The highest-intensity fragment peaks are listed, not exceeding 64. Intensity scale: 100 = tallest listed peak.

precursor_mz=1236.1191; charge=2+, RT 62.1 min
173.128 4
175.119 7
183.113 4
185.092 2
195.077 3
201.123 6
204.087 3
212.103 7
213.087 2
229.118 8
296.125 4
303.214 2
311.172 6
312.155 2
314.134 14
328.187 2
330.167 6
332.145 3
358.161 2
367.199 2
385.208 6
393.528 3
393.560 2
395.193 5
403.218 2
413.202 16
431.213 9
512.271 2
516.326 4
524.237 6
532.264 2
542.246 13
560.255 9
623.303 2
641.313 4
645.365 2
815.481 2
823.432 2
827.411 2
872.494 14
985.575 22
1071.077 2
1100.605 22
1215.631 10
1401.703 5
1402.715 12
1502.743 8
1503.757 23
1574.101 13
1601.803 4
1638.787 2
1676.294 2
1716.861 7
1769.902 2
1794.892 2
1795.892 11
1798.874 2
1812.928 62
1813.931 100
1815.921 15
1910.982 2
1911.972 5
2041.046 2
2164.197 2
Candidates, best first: {"ETTVEVPNVTWDDIGGLENVKR": "99%"}
Formula: C107H171N29O38 | Calculated mass: 2470.2340 Da | Intensity explained: 76% | Bond coverage: 16 of 21 | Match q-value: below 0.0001 | Source protein: vesicle-fusing ATPase (G4M0P7) | Position in protein: 463-484 | Protein's organism: Schistosoma mansoni | Residues whose order the peaks leave open: E1-T3, P7-N8, G16-L17, N19-V20
Fragment assignments: 173.128 [internal-TV-CO]; 175.119 [y1]; 183.113 [internal-TV-H2O]; 201.123 [internal-TV]; 212.103 [internal-PN]; 213.087 [b2-H2O]; 229.118 [internal-VE]; 303.214 [y2]; 311.172 [internal-VPN]; 312.155 [internal-TVE-H2O]; 314.134 [b3-H2O]; 328.187 [internal-VEV]; 330.167 [internal-TVE]; 332.145 [b3]; 403.218 [a4]; 413.202 [b4-H2O]; 431.213 [b4]; 516.326 [y4]; 532.264 [a5]; 542.246 [b5-H2O]; 560.255 [b5]; 641.313 [b6-H2O]; 645.365 [y5]; 815.481 [y7]; 872.494 [y8]; 985.575 [y9]; 1100.605 [y10]; 1215.631 [y11]; 1401.703 [y12]; 1502.743 [y13]; 1601.803 [y14]; 1638.787 [b15-H2O]; 1794.892 [y16-H2O]; 1795.892 [y16-NH3]; 1812.928 [y16]; 1813.931 [y16 iso1]; 1911.972 [y17]; 2041.046 [y18]

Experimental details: Taxonomy: Schistosoma mansoni. Sample details: material: esophageal fragment; time: adult, 45 days after mouse infection. Protease: trypsin.